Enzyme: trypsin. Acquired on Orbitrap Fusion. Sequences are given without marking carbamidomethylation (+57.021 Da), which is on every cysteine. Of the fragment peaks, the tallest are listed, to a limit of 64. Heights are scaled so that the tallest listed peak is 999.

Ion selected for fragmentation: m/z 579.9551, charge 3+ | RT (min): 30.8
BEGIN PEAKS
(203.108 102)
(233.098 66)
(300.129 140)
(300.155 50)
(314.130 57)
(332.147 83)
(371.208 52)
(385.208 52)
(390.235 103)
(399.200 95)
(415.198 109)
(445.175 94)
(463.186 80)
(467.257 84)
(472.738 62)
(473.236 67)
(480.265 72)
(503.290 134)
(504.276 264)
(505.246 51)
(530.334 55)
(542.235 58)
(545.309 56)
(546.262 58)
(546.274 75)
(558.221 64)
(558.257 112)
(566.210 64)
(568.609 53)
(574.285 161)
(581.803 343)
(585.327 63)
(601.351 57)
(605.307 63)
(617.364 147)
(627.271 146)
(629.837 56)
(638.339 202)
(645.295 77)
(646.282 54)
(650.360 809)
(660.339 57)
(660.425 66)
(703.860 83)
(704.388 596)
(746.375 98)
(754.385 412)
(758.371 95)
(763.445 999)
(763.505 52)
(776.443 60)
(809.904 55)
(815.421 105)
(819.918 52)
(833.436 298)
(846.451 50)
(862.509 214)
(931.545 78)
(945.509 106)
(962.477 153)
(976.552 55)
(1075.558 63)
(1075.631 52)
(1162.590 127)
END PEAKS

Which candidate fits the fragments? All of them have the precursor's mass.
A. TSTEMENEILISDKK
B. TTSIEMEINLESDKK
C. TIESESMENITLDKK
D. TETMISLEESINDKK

D = TETMISLEESINDKK.

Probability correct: 99%
Identified fragments: b3-H2O+ (314.13), b3+ (332.15), y3+ (390.24), b4-H2O+ (445.18), b4+ (463.19), y8-H2O++ (472.74), y8-NH3++ (473.24), y4+ (504.28), y14+++ (546.27), b5-H2O+ (558.26), prec-NH3+++ (574.29), y10++ (581.80), y5+ (617.36), y11-NH3++ (629.84), y11++ (638.34), b6-H2O+ (645.30), y12++ (703.86), y6+ (704.39), y13++ (754.39), b7-H2O+ (758.37), y14-H2O++ (809.90), y7-H2O+ (815.42), y7+ (833.44), y8+ (962.48), y9+ (1075.56), y10+ (1162.59)